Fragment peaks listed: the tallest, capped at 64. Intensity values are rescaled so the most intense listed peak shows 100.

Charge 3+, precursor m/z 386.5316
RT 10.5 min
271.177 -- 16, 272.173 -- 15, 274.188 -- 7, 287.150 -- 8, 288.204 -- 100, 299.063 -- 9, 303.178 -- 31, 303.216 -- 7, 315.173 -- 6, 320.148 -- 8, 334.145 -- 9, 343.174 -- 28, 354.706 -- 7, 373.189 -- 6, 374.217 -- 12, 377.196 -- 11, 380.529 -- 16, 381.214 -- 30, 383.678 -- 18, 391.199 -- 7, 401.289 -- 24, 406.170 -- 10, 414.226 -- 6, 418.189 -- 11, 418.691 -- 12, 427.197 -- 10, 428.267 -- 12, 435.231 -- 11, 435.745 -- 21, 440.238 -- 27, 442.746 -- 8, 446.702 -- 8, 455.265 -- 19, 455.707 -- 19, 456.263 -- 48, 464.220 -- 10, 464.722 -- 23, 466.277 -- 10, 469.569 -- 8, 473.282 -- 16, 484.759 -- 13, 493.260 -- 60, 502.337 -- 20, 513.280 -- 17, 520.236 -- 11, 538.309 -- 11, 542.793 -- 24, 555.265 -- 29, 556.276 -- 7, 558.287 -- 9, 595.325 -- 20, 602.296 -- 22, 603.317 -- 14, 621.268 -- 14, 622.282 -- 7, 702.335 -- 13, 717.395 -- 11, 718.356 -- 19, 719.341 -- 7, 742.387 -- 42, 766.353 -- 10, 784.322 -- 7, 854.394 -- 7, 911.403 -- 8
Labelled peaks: 303.178 (y2 +QR) | 440.238 (y3 +H) | 555.265 (y4 +D) | 702.335 (y5 +F) | 343.174 (b3 +RGE) | 456.263 (b4 +L) | 718.356 (b6 +FD) | 464.220 (y7-17^2) | 380.529 (precursor-18^3)
ID: RGELFDHQR
Probability correct: 0.99
PTMs: none
Molecular formula: C49H76N18O15
Source protein: Peptidase, M13 (Neprilysin) family (MXAN_3160, Q1D7L0)
Location: 469-477
Observed mass: 1156.573 Da
Order not shown by the fragments: R1-E3, Q8-R9

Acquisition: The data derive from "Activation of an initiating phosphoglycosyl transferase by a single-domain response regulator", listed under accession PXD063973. The sample comes from Myxococcus xanthus DK 1622. Sample details: strain: DK1622 background; material: cells. Proteins were digested with trypsin. For these measurements the instrument was Orbitrap Exploris 480 and fragmentation was done by HCD.